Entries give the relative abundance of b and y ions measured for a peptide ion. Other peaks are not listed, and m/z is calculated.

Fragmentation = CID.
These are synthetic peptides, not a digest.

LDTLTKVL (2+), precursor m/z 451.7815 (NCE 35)
(132.102 7) [y1], (229.118 27) [b2], (231.170 15) [y2]
(330.166 12) [b3], (336.700 2) [b6^2], (337.726 10) [y6^2]
(359.265 12) [y3], (386.234 20) [b7^2], (443.250 100) [b4]
(460.313 24) [y4], (544.298 7) [b5], (573.397 15) [y5]
(672.393 17) [b6], (674.445 56) [y6], (771.461 61) [b7]
(789.472 7) [y7]

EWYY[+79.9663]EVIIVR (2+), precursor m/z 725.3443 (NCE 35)
(274.187 29) [y2], (316.129 4) [b2], (387.271 85) [y3]
(479.193 2) [b3], (500.355 46) [y4], (567.783 100) [y8^2]
(599.424 18) [y5], (660.823 14) [y9^2], (851.265 5) [b5]
(950.333 10) [b6], (971.496 26) [y7], (1063.417 13) [b7]
(1134.559 13) [y8], (1176.501 7) [b8], (1275.570 10) [b9]
(1320.639 2) [y9]

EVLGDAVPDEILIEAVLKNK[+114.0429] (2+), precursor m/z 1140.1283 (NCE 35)
(375.199 3) [y2], (399.224 1) [b4], (503.294 5) [y3]
(514.251 2) [b5], (585.288 7) [b6], (616.378 6) [y4]
(627.893 1) [y10^2], (684.356 16) [b7], (715.446 3) [y5]
(781.409 1) [b8], (786.483 11) [y6], (847.988 1) [y14^2]
(883.507 4) [y15^2], (896.436 8) [b9], (915.526 23) [y7]
(941.020 3) [y16^2], (953.033 2) [b18^2], (969.531 6) [y17^2]
(1010.054 8) [b19^2], (1026.073 8) [y18^2], (1028.610 10) [y8]
(1075.607 2) [y19^2], (1251.647 2) [b12], (1254.778 2) [y10]
(1364.731 6) [b13], (1383.821 4) [y11], (1493.773 2) [b14]
(1498.848 2) [y12], (1595.900 100) [y13], (1663.879 3) [b16]
(1694.969 13) [y14], (1766.006 4) [y15], (1776.963 1) [b17]

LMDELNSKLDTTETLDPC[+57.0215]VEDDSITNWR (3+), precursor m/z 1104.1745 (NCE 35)
(360.159 1) [b3], (361.198 6) [y2], (388.706 1) [y6^2]
(446.220 1) [y7^2], (475.241 7) [y3], (489.201 3) [b4]
(568.254 3) [y9^2], (576.289 25) [y4], (580.287 2) [b10^2]
(602.285 6) [b5], (617.789 2) [y10^2], (630.811 2) [b11^2]
(681.334 3) [b12^2], (689.373 9) [y5], (697.804 4) [y11^2]
(716.328 9) [b6], (745.856 6) [b13^2], (746.330 100) [y12^2]
(776.405 18) [y6], (796.380 13) [b14^2], (803.360 10) [b7]
(852.922 7) [b15^2], (860.386 8) [y14^2], (891.432 16) [y7]
(910.435 50) [b16^2], (910.910 28) [y15^2], (931.455 9) [b8]
(958.961 6) [b17^2], (975.431 12) [y16^2], (1006.459 23) [y8]
(1025.955 14) [y17^2], (1038.977 9) [b18^2], (1044.539 17) [b9]
(1076.479 37) [y18^2], (1088.511 24) [b19^2], (1133.992 5) [y19^2]
(1135.501 43) [y9], (1153.032 11) [b20^2], (1159.566 11) [b10]
(1190.534 4) [y20^2], (1210.546 7) [b21^2], (1234.570 15) [y10]
(1260.614 13) [b11], (1268.059 6) [b22^2], (1298.098 6) [y22^2]
(1311.575 14) [b23^2], (1355.119 8) [y23^2], (1361.662 17) [b12]
(1368.117 17) [b24^2], (1394.600 10) [y11], (1411.661 2) [y24^2]
(1418.641 5) [b25^2], (1475.663 11) [b26^2], (1490.704 10) [b13]
(1491.653 69) [y12], (1533.696 4) [y26^2], (1568.702 11) [b27^2]
(1591.752 4) [b14], (1599.216 2) [y27^2], (1606.680 24) [y13]
(1704.836 9) [b15], (1719.764 3) [y14], (1819.863 24) [b16]
(1820.812 40) [y15]

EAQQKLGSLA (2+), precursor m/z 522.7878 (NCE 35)
(201.087 8) [b2], (203.139 17) [y2], (290.171 5) [y3]
(293.153 2) [b5^2], (294.689 2) [y6^2], (329.146 10) [b3]
(347.193 18) [y4], (358.719 2) [y7^2], (378.206 1) [b7^2]
(422.748 42) [y8^2], (457.204 9) [b4], (458.267 11) [y9^2]
(460.277 70) [y5], (478.264 100) [b9^2], (585.299 6) [b5]
(588.372 49) [y6], (698.383 10) [b6], (716.430 30) [y7]
(755.405 4) [b7], (842.437 9) [b8], (844.489 7) [y8]
(955.521 2) [b9]

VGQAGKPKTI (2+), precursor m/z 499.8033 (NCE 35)
(157.097 5) [b2], (233.150 23) [y2], (285.156 36) [b3]
(356.193 29) [b4], (361.245 2) [y3], (383.732 10) [b8^2]
(413.214 100) [b5], (421.758 32) [y8^2], (434.256 93) [b9^2]
(450.269 78) [y9^2], (458.297 38) [y4], (541.309 23) [b6]
(586.392 7) [y5], (638.362 1) [b7], (643.414 71) [y6]
(714.451 68) [y7], (766.457 66) [b8], (842.509 3) [y8]
(867.505 2) [b9], (899.531 6) [y9]

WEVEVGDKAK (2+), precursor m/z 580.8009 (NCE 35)
(218.150 4) [y2], (316.129 58) [b2], (346.245 17) [y3]
(415.198 20) [b3], (423.240 11) [y8^2], (461.272 4) [y4]
(472.230 4) [b8^2], (487.761 17) [y9^2], (507.748 5) [b9^2]
(518.293 40) [y5], (544.240 15) [b4], (617.362 29) [y6]
(643.309 8) [b5], (700.330 2) [b6], (746.404 44) [y7]
(815.357 13) [b7], (845.473 100) [y8], (943.452 3) [b8]
(974.515 8) [y9], (1014.489 8) [b9]

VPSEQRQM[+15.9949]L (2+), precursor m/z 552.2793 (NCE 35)
(197.128 3) [b2], (279.137 2) [y2], (284.160 2) [b3]
(407.196 1) [y3], (413.203 6) [b4], (454.219 5) [y7^2]
(486.732 15) [b8^2], (502.745 100) [y8^2], (541.262 3) [b5]
(563.297 4) [y4], (691.356 10) [y5], (697.363 2) [b6]
(820.398 5) [y6], (825.421 3) [b7], (907.430 16) [y7]
(1004.483 2) [y8]

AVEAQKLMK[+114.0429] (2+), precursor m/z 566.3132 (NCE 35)
(171.113 9) [b2], (261.156 93) [y1], (300.155 17) [b3]
(314.177 7) [b6^2], (371.193 15) [b4], (381.221 2) [y5^2]
(392.196 49) [y2], (416.739 7) [y6^2], (436.239 2) [b8^2]
(481.260 47) [y7^2], (499.251 22) [b5], (505.280 23) [y3]
(530.795 14) [y8^2], (627.346 13) [b6], (633.375 40) [y4]
(740.430 38) [b7], (761.434 39) [y5], (832.471 55) [y6]
(871.471 100) [b8], (961.514 35) [y7]

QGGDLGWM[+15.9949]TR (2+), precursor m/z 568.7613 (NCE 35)
(175.119 2) [y1], (276.167 14) [y2], (358.136 5) [b4]
(390.197 5) [y6^2], (423.202 42) [y3], (447.711 2) [y7^2]
(471.220 7) [b5], (476.221 5) [y8^2], (504.732 5) [y9^2]
(528.241 12) [b6], (609.281 30) [y4], (666.303 100) [y5]
(714.321 5) [b7], (779.387 23) [y6], (894.414 5) [y7]
(951.435 5) [y8]